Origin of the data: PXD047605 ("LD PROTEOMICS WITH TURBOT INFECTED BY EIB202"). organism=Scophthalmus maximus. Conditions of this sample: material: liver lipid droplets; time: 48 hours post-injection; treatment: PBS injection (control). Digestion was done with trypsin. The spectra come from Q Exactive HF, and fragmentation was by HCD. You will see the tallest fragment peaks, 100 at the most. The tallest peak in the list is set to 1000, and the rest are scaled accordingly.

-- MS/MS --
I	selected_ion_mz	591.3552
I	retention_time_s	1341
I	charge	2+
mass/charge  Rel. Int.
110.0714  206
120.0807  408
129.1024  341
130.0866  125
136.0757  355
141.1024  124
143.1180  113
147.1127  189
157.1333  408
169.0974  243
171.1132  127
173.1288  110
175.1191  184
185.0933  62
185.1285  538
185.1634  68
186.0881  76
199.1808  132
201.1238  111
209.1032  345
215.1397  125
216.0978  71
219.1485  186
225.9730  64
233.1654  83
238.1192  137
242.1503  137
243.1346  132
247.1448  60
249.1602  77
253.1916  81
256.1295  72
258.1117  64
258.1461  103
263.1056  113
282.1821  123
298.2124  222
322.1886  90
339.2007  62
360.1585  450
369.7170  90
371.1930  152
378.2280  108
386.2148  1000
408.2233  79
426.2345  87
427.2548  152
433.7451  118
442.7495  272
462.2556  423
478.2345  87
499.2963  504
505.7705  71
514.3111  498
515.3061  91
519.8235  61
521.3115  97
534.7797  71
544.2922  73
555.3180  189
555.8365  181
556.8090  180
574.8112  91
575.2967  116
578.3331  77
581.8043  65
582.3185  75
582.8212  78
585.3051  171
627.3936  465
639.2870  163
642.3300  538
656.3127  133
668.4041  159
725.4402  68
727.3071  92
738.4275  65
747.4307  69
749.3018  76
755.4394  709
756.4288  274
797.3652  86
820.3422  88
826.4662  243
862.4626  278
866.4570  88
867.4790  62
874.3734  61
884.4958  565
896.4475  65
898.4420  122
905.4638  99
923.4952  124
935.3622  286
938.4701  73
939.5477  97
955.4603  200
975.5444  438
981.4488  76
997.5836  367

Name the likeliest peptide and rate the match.
ALLEQLKPGGR, probability 99%

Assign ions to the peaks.
y1 175.1191, y4 386.2148, y5 514.3111, y6 627.3936, y7^2 378.2280, y8 884.4958, y8^2 442.7495, y9 997.5836, y9^2 499.2963, y10^2 555.8365, b2 185.1285, b3 298.2124, b4 427.2548, b5 555.3180, b6 668.4041, y7-NH3 738.4275, y7-NH3^2 369.7170, y8-NH3 867.4790, y8-H2O^2 433.7451, a2 157.1333, internal LEQ 371.1930

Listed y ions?
y1, y4, y5, y6, y7, y8, y9 and y10.